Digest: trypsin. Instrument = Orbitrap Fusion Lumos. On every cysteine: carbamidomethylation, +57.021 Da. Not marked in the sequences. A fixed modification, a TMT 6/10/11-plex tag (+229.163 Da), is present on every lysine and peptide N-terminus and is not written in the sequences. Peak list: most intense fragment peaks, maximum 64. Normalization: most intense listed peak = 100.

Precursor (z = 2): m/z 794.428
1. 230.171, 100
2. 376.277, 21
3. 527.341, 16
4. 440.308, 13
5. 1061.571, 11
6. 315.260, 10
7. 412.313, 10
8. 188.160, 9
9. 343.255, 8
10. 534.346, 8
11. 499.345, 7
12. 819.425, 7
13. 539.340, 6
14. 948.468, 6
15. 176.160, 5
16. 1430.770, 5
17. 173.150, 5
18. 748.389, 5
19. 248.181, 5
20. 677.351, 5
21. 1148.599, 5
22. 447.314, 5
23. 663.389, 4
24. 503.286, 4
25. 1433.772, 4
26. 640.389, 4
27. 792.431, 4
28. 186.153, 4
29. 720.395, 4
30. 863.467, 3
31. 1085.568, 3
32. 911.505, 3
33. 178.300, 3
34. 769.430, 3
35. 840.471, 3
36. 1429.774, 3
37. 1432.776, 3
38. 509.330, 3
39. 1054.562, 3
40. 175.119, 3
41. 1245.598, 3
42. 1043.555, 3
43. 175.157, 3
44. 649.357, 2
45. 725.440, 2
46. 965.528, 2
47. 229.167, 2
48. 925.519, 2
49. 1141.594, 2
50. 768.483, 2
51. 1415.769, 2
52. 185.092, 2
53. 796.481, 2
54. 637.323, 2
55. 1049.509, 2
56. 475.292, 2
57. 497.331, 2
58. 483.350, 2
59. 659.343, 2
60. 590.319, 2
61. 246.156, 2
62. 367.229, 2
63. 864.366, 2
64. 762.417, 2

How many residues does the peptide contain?
It has 10 residues.

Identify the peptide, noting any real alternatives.
ICSSAAETYK, very strong

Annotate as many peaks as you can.
376.277 = y1+ +K | 539.340 = y2+ +Y | 640.389 = y3+ +T | 769.430 = y4+ +E | 840.471 = y5+ +A | 911.505 = y6+ +A | 1085.568 = y8+ +SS | 1245.598 = y9+ +C | 343.255 = b1+ +I | 503.286 = b2+ +C | 590.319 = b3+ +S | 677.351 = b4+ +S | 748.389 = b5+ +A | 819.425 = b6+ +A | 948.468 = b7+ +E | 1049.509 = b8+ +T | 659.343 = b4-H2O+ | 315.260 = a1+ | 475.292 = a2+ | 649.357 = a4+ | 720.395 = a5+ | 230.171 = whole tag

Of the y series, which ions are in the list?
y1, y2, y3, y4, y5, y6, y8 and y9.

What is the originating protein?
Nesprin-1 (Syne1, Q6ZWR6), residues 1579 to 1588.